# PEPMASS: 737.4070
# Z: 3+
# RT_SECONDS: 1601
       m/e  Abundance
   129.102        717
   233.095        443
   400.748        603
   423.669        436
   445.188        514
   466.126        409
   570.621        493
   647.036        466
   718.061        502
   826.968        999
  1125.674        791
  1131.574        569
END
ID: SDIEIAQEAKPLDIREIAAK
ID confidence: tentative
Precursor neutral mass: 2209.199 Da
Fragment ions: y15++ 826.97; y10 1125.67; y1-H2O 129.10; y7++ 400.75; b4 445.19

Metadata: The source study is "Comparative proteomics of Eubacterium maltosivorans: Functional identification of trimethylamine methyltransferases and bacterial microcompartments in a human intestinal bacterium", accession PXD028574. The sample was obtained from Eubacterium maltosivorans. The protease used was trypsin. These are HCD spectra acquired on Orbitrap Exploris 480.